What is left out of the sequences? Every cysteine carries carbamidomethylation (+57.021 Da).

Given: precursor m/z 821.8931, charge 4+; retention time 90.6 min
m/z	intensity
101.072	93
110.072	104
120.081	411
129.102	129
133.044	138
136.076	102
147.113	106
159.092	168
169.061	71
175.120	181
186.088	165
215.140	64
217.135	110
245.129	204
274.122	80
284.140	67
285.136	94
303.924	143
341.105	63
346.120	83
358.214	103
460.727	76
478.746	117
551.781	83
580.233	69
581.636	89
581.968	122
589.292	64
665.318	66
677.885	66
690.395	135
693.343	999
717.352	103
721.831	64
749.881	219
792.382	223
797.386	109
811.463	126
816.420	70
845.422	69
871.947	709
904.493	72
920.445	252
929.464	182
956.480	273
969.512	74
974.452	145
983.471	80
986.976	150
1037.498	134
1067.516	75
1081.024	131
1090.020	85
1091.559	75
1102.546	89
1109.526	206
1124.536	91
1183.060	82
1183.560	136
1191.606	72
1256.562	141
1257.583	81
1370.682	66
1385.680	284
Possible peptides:
1. ANCPHIVQFGSTDDPFLPWKEQQEVADR, 0.99
Monoisotopic mass: 3283.5357 Da; Bonds covered: 19 of 27; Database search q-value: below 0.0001; From protein: Serine hydrolase RBBP9 (Rbbp9, O88851); Position in protein: 125-152; Species: Mus musculus; Measured neutral mass: 3283.543 Da; Order not shown by the fragments: A1-N2, P4-H5, I6-V7, P15-F16, P18-W19, E24-D27
Assignments: [(101.07, "Imm-Q"), (110.07, "Imm-H"), (120.08, "Imm-F"), (133.04, "Imm-C(cam)"), (159.09, "Imm-W"), (169.06, "b2-NH3+"), (175.12, "y1+"), (186.09, "b2+"), (217.14, "internal-PF-CO"), (245.13, "internal-PF"), (284.14, "internal-PW"), (346.12, "b3+"), (358.21, "internal-PFL"), (460.73, "b8++"), (551.78, "y9++"), (580.23, "b5+"), (581.64, "y14+++"), (581.97, "y14+++ isotope"), (589.29, "y5+"), (693.34, "y11++"), (717.35, "y6+"), (749.88, "y12++"), (792.38, "b7+"), (845.42, "y7+"), (871.95, "y14++"), (920.45, "b8+"), (929.46, "y15++"), (974.45, "y8+"), (986.98, "y16++"), (1037.50, "y17++"), (1067.52, "b9+"), (1081.02, "y18++"), (1102.55, "y9+"), (1109.53, "y19++"), (1124.54, "b10+"), (1183.06, "y20++"), (1183.56, "y20++ isotope"), (1385.68, "y11+")]

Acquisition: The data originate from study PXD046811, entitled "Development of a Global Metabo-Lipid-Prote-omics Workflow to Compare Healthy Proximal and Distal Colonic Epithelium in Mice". Sample organism: Mus musculus. Sample details: genotype: wild type; health: healthy. Digestion was done with trypsin. The instrument was Q Exactive HF-X, and the fragmentation method was HCD.